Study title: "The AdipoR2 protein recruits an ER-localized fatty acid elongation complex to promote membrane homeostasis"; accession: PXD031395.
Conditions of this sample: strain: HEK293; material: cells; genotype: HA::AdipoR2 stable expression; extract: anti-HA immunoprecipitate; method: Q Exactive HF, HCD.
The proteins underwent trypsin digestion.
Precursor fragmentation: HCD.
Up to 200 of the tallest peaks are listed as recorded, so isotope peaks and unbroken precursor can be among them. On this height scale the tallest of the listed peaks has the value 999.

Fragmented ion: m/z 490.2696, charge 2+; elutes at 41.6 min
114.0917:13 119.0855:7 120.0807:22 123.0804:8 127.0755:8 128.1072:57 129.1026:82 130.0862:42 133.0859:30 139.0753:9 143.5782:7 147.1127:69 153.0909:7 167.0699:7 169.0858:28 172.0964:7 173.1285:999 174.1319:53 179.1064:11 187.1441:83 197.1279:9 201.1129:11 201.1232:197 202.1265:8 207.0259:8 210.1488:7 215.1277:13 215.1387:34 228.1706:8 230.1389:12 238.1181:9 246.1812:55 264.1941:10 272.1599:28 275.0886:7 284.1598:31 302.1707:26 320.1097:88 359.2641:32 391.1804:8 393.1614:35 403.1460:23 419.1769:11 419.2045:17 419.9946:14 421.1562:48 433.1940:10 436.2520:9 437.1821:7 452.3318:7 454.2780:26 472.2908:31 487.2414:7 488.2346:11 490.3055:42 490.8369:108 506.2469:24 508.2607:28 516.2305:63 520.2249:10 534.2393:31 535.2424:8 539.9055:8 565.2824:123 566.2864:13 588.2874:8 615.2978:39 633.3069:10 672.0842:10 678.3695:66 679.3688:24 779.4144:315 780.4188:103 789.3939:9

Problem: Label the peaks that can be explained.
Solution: 147.1127 y1, 246.1812 y2, 359.2641 y3, 508.2607 y4, 565.2824 y5, 678.3695 y6, 779.4144 y7, 201.1232 b2, 302.1707 b3, 129.1026 y1-H2O, 130.0862 y1-NH3, 228.1706 y2-H2O, 284.1598 b3-H2O, 173.1285 a2, 187.1441 int(TL-CO), 197.1279 int(TL-H2O), 207.0259 int(GC(+45.99)), 215.1387 int(TL), 272.1599 int(TLG), 320.1097 int(LGC(+45.99)), 419.1769 int(GC(+45.99)LV), 421.1562 int(TLGC(+45.99)), 433.1940 int(LGC(+45.99)L), 174.1319 a2 13C, 202.1265 b2 13C, 566.2864 y5 13C, 679.3688 y6 13C, 780.4188 y7 13C

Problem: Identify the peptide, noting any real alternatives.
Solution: TVTLGC(+45.99)LVK (confident, 99%)

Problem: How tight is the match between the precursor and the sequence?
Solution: The error is +0.4 ppm relative to the theoretical m/z of 490.2694.

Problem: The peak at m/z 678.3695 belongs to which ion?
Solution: m/z 678.3695 is assigned as y6, that is, the last 6 residues (LGCLVK), charge 1+.

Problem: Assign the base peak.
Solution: That peak, m/z 173.1285, is a2: the first 2 residues (TV), charge 1+, minus CO.

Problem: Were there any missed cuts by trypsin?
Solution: It has none.